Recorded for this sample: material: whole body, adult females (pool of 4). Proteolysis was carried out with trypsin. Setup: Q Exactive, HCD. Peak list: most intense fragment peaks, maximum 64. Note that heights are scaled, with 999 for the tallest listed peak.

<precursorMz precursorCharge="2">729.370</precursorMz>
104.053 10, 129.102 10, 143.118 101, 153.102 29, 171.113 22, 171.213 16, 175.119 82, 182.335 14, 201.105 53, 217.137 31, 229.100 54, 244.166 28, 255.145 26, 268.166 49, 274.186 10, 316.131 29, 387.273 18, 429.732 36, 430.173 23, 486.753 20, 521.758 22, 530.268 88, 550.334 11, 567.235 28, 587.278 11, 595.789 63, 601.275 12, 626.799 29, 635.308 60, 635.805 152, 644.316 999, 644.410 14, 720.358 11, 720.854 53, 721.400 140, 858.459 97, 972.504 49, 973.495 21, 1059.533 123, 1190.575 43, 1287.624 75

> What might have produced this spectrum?
GLPMSNHGNYIVR
P(correct): 99%

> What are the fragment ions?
{"104.05": "imm M", "143.12": "a2", "153.10": "b2-H2O", "171.11": "b2", "175.12": "y1", "201.11": "internal PM-CO", "229.10": "internal PM", "268.17": "b3", "274.19": "y2", "316.13": "internal PMS", "387.27": "y3", "429.73": "y7++", "430.17": "internal PMSN", "486.75": "y8++", "521.76": "y9-NH3++", "530.27": "y9++", "550.33": "y4", "567.24": "internal PMSNH", "587.28": "y10-NH3++", "595.79": "y10++", "635.31": "y11-H2O++", "635.81": "y11-NH3++", "644.32": "y11++", "720.36": "prec-H2O++", "720.85": "prec-NH3++", "721.40": "y6", "858.46": "y7", "972.50": "y8", "1059.53": "y9", "1190.58": "y10", "1287.62": "y11"}

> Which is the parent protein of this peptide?
Electron transfer flavoprotein-ubiquinone oxidoreductase (PSYICH_LOCUS3853, A0A9P0CIP4), residues 146 to 158.

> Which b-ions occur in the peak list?
b2 and b3.